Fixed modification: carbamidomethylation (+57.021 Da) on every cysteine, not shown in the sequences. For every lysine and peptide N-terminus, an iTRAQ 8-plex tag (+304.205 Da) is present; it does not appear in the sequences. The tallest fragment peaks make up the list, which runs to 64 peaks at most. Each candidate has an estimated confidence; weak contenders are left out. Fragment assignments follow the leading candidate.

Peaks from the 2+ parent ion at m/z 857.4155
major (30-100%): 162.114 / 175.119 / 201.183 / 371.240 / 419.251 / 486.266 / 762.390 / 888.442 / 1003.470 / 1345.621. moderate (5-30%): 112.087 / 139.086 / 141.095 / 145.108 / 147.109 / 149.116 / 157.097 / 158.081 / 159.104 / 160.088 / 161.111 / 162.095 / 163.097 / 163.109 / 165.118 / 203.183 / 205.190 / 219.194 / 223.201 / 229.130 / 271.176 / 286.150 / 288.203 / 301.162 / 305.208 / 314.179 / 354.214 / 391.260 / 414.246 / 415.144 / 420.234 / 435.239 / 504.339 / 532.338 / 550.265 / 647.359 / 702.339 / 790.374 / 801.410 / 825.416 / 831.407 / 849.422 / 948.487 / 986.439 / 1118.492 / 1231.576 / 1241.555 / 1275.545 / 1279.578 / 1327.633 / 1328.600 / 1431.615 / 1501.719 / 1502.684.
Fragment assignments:
175.119 y1
288.203 y2
435.239 y3
550.265 y4
419.251 b1
532.338 b2
647.359 b3
762.390 b4
849.422 b5
948.487 b6
1279.578 b9
271.176 y2-NH3
371.240 y3-CH4SO
486.266 y4-CH4SO
702.339 y6-CH4SO
801.410 y7-CH4SO
888.442 y8-CH4SO
1003.470 y9-CH4SO
1118.492 y10-CH4SO
1231.576 y11-CH4SO
831.407 b5-H2O
391.260 a1
504.339 a2
825.416 prec-CH4SO 2+
112.087 imm. R-NH3
Suggested sequence: NLDDSVTDDM(ox)LR
Certainty: 0.99
Modified residues: oxidation on M10 | Formula: C62[13C]7H116N19[15N]O28S | Mass error: -1.7 ppm | Explained intensity: 57% | Bonds covered: 10 of 11

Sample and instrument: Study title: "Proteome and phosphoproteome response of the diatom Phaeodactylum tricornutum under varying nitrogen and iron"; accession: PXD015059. Source species: Phaeodactylum tricornutum. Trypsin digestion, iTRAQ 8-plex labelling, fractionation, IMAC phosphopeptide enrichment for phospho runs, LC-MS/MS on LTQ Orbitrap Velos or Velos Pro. Protease: trypsin. These spectra were measured on LTQ Orbitrap Velos.